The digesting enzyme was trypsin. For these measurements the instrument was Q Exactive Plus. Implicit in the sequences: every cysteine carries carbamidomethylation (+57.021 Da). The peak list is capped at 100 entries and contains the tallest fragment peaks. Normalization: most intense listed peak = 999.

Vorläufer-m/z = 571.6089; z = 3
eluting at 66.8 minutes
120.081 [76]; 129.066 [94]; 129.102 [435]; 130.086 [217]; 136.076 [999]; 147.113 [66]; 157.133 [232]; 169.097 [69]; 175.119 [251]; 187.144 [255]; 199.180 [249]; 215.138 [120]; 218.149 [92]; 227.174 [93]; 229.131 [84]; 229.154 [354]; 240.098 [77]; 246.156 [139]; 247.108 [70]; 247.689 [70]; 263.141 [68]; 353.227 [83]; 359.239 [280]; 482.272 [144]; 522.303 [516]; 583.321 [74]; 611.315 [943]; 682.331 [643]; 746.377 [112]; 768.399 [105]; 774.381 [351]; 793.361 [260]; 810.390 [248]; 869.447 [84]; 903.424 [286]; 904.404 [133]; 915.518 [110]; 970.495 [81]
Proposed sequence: RPVEEYEQCYLAR
Assignment confidence: almost certain
Could also be: none
Mass error: +3.5 ppm
Explained intensity: 62%
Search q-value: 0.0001
Neutral mass: 1711.805 Da
Peaks accounted for: 136.076 is Y immonium, 175.119 is y1+, 229.131 is y2-NH3+, 246.156 is y2+, 353.227 is b3+, 359.239 is y3+, 482.272 is b4+, 522.303 is y4+, 583.321 is a5+, 611.315 is b5+, 682.331 is y5+, 774.381 is b6+, 793.361 is y6-NH3+, 810.390 is y6+, 903.424 is b7+